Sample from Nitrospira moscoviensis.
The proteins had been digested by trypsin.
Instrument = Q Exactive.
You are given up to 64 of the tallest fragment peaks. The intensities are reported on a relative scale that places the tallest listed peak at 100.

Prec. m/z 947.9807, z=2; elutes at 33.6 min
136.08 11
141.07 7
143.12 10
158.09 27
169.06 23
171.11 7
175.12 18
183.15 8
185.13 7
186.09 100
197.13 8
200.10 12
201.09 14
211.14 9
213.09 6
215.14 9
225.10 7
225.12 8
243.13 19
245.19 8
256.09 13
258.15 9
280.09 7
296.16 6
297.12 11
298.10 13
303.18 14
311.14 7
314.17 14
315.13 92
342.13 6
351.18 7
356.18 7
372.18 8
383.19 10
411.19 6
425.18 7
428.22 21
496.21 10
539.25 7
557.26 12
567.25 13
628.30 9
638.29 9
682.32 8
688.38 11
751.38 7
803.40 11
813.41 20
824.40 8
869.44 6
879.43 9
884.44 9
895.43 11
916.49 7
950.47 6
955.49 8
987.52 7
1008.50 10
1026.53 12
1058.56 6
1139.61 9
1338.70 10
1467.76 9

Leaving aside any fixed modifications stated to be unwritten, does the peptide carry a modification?
Negative.

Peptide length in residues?
Its length is 19 residues.

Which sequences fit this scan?
#1 NAELEAQLAAAHSEASGLL | near certain

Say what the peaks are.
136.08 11 unassigned
141.07 7 unassigned
143.12 10 internal-GL-CO
158.09 27 a_2
169.06 23 b_2-NH3
171.11 7 internal-GL
175.12 18 unassigned
183.15 8 unassigned
185.13 7 internal-LA
186.09 100 b_2
197.13 8 unassigned
200.10 12 internal-AQ
201.09 14 internal-AE
211.14 9 unassigned
213.09 6 unassigned
215.14 9 internal-EL-CO
225.10 7 internal-HS
225.12 8 internal-EL-H2O
243.13 19 internal-EL
245.19 8 y_2
256.09 13 unassigned
258.15 9 internal-SGL
280.09 7 unassigned
296.16 6 internal-AEL-H2O
297.12 11 b_3-H2O
298.10 13 b_3-NH3
303.18 14 unassigned
311.14 7 unassigned
314.17 14 internal-AEL
315.13 92 b_3
342.13 6 unassigned
351.18 7 internal-AAAH
356.18 7 unassigned
372.18 8 internal-ELE
383.19 10 unassigned
411.19 6 b_4-NH3
425.18 7 unassigned
428.22 21 b_4
496.21 10 unassigned
539.25 7 b_5-H2O
557.26 12 b_5
567.25 13 unassigned
628.30 9 b_6
638.29 9 unassigned
682.32 8 unassigned
688.38 11 unassigned
751.38 7 unassigned
803.40 11 unassigned
813.41 20 y_8
824.40 8 unassigned
869.44 6 b_8
879.43 9 unassigned
884.44 9 y_9
895.43 11 unassigned
916.49 7 unassigned
950.47 6 unassigned
955.49 8 y_10
987.52 7 unassigned
1008.50 10 y_11-H2O
1026.53 12 y_11
1058.56 6 unassigned
1139.61 9 y_12
1338.70 10 y_14
1467.76 9 y_15

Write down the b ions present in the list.
b2, b3, b4, b5, b6 and b8.

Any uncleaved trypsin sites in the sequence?
The peptide contains none.

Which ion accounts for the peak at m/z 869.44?
m/z 869.44: b_8, the first 8 residues (NAELEAQL), charge 1+.

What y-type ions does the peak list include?
y2, y8, y9, y10, y11, y12, y14 and y15.